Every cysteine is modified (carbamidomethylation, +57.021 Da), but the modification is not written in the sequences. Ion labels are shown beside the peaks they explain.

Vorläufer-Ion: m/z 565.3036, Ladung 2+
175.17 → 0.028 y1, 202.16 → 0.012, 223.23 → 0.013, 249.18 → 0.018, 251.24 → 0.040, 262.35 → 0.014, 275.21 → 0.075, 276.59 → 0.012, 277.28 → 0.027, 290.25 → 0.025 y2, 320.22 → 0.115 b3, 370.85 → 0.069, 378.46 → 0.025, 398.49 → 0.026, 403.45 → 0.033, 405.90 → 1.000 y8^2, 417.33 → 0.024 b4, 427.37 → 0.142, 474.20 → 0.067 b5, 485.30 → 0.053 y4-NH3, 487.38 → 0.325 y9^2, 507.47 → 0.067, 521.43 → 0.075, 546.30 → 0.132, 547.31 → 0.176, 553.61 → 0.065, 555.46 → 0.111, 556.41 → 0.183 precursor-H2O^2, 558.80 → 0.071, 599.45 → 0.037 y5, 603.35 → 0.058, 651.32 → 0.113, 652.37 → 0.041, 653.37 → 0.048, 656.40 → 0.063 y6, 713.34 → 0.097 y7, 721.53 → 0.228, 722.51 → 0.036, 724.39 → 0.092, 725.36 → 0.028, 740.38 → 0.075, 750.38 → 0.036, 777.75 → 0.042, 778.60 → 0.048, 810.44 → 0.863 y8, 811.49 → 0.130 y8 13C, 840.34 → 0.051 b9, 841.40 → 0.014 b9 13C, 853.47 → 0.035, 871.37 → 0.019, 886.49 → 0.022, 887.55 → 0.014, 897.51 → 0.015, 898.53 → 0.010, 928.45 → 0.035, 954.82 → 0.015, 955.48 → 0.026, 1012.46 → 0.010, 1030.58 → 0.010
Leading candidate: VGYPGGPVIDR [0.99]
Formula: C51H80N14O15; Calculated mass: 1128.5928 Da; Error: -0.1 ppm; Share of listed intensity explained: 58%; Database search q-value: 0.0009; Protein: tRNA N6-adenosine threonylcarbamoyltransferase (tsaD, B1XJF0); Stretches of unproven order: V1-G2, P7-I9

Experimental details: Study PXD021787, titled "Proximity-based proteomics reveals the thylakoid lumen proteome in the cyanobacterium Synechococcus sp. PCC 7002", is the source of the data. Species listed for the study: Synechococcus sp. and Picosynechococcus sp. PCC 7002. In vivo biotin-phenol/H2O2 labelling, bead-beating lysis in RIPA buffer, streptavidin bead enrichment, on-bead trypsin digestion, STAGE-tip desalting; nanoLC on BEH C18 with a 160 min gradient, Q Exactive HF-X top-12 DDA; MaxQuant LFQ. Conditions of this sample: strain: PCC 7002; material: cells; medium: A+ medium, 37 °C, continuous light; treatment: biotin-phenol 2.5 mM 30 min then H2O2 10 mM 1 min (APEX2 labelling); extract: streptavidin enrichment of biotinylated proteins, on-bead trypsin digest. Protease used: trypsin. MS used: Q Exactive HF-X. Fragment masses are of low resolution, good to about 0.5 m/z.